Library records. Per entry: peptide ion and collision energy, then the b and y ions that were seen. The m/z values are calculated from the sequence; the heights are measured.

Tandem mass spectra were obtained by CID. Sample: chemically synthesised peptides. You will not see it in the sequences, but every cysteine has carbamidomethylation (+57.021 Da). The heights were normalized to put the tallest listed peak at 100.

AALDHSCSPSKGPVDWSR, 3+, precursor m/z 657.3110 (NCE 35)
BEGIN PEAKS
256.17 <3> "b3"
262.15 <4> "y2"
282.13 <1> "y4^2+"
298.15 <1> "b6^2+"
371.19 <7> "b4"
378.16 <1> "b7^2+"
380.19 <8> "y6^2+"
408.70 <12> "y7^2+"
421.68 <1> "b8^2+"
448.23 <60> "y3"
470.20 <1> "b9^2+"
472.75 <13> "y8^2+"
508.25 <14> "b5"
513.72 <2> "b10^2+"
516.27 <2> "y9^2+"
563.26 <16> "y4"
564.79 <17> "y10^2+"
577.77 <7> "b11^2+"
595.28 <11> "b6"
606.28 <22> "b12^2+"
608.31 <15> "y11^2+"
662.33 <7> "y5"
688.32 <14> "y12^2+"
704.34 <6> "b14^2+"
731.84 <64> "y13^2+"
755.31 <6> "b7"
759.38 <43> "y6"
761.85 <79> "b15^2+"
800.37 <83> "y14^2+"
816.40 <100> "y7"
842.35 <23> "b8"
854.89 <3> "b16^2+"
857.88 <67> "y15^2+"
898.41 <4> "b17^2+"
914.43 <36> "y16^2+"
939.40 <1> "b9"
944.49 <4> "y8"
949.94 <2> "y17^2+"
1026.43 <22> "b10"
1031.53 <4> "y9"
1128.58 <4> "y10"
1154.53 <12> "b11"
1211.55 <2> "b12"
1215.61 <1> "y11"
1375.64 <1> "y12"
1407.67 <1> "b14"
END PEAKS

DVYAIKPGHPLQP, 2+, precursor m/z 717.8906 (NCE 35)
BEGIN PEAKS
215.10 <1> "b2"
244.13 <2> "y2"
357.21 <1> "y3"
373.20 <1> "y7^2+"
378.17 <9> "b3"
437.25 <1> "y8^2+"
449.20 <27> "b4"
454.27 <9> "y4"
491.26 <1> "b9^2+"
493.79 <1> "y9^2+"
529.31 <2> "y10^2+"
539.79 <1> "b10^2+"
562.29 <18> "b5"
591.32 <1> "y5"
596.33 <10> "b11^2+"
610.84 <10> "y11^2+"
648.35 <1> "y6"
660.36 <100> "b12^2+"
660.38 <100> "y12^2+"
690.38 <2> "b6"
745.40 <25> "y7"
787.43 <1> "b7"
844.46 <1> "b8"
873.49 <19> "y8"
981.52 <25> "b9"
986.58 <7> "y9"
1057.62 <4> "y10"
1078.57 <1> "b10"
1191.65 <13> "b11"
1220.68 <1> "y11"
1319.71 <1> "b12"
1319.75 <1> "y12"
END PEAKS

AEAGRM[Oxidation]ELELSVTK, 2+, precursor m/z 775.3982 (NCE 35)
BEGIN PEAKS
248.16 <16> "y2"
272.12 <1> "b3"
329.15 <2> "b4"
347.23 <8> "y3"
381.17 <1> "b7^2+"
395.24 <1> "y7^2+"
434.26 <17> "y4"
437.71 <5> "b8^2+"
485.25 <6> "b5"
502.23 <7> "b9^2+"
533.28 <2> "y9^2+"
547.34 <30> "y5"
558.77 <8> "b10^2+"
602.29 <14> "b11^2+"
611.33 <8> "y10^2+"
632.28 <3> "b6"
639.84 <5> "y11^2+"
651.82 <4> "b12^2+"
675.36 <100> "y12^2+"
676.39 <26> "y6"
702.35 <14> "b13^2+"
761.32 <18> "b7"
789.47 <10> "y7"
874.41 <14> "b8"
918.51 <5> "y8"
1003.45 <33> "b9"
1065.55 <8> "y9"
1116.54 <21> "b10"
1203.57 <14> "b11"
1221.65 <3> "y10"
1278.67 <1> "y11"
1302.64 <37> "b12"
1349.71 <1> "y12"
1403.68 <22> "b13"
END PEAKS

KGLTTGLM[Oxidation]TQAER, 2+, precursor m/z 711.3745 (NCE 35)
BEGIN PEAKS
299.21 <14> "b3"
304.16 <7> "y2"
336.21 <2> "b7^2+"
375.20 <14> "y3"
376.17 <4> "y6^2+"
400.26 <14> "b4"
460.25 <1> "b9^2+"
461.23 <2> "y8^2+"
501.30 <24> "b5"
503.26 <16> "y4"
511.75 <7> "y9^2+"
524.28 <1> "b10^2+"
558.32 <8> "b6"
559.80 <4> "b11^2+"
562.27 <10> "y10^2+"
604.30 <37> "y5"
624.32 <4> "b12^2+"
647.33 <28> "y12^2+"
671.41 <56> "b7"
751.34 <40> "y6"
818.44 <11> "b8"
864.42 <25> "y7"
919.49 <8> "b9"
921.45 <100> "y8"
1022.49 <89> "y9"
1047.55 <14> "b10"
1118.59 <9> "b11"
1123.54 <57> "y10"
1236.63 <17> "y11"
1247.63 <35> "b12"
1293.65 <68> "y12"
END PEAKS

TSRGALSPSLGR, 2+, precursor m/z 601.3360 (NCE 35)
BEGIN PEAKS
175.12 <6> "y1"
189.09 <1> "b2"
232.14 <3> "y2"
293.67 <1> "b6^2+"
337.19 <1> "b7^2+"
345.19 <21> "b3"
345.22 <21> "y3"
365.22 <1> "y7^2+"
400.73 <1> "y8^2+"
402.21 <3> "b4"
429.23 <4> "b9^2+"
429.25 <4> "y9^2+"
432.26 <3> "y4"
473.25 <5> "b5"
485.77 <2> "b10^2+"
507.30 <15> "y10^2+"
514.28 <3> "b11^2+"
529.31 <41> "y5"
586.33 <58> "b6"
616.34 <41> "y6"
673.36 <27> "b7"
729.43 <33> "y7"
770.42 <2> "b8"
800.46 <17> "y8"
857.45 <100> "b9"
857.48 <100> "y9"
970.53 <18> "b10"
1013.59 <1> "y10"
1027.55 <28> "b11"
END PEAKS

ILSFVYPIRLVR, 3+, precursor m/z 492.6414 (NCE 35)
BEGIN PEAKS
175.12 <1> "y1"
194.14 <1> "y3^2+"
227.18 <70> "b2"
272.19 <1> "y4^2+"
274.19 <1> "y2"
314.21 <8> "b3"
377.26 <8> "y6^2+"
387.27 <1> "y3"
458.79 <100> "y7^2+"
461.28 <3> "b4"
508.32 <35> "y8^2+"
543.37 <2> "y4"
545.33 <1> "b9^2+"
560.34 <4> "b5"
581.86 <25> "y9^2+"
601.87 <1> "b10^2+"
656.46 <1> "y5"
681.92 <40> "y11^2+"
723.41 <1> "b6"
753.51 <1> "y6"
820.46 <1> "b7"
916.57 <1> "y7"
933.54 <1> "b8"
1015.64 <1> "y8"
END PEAKS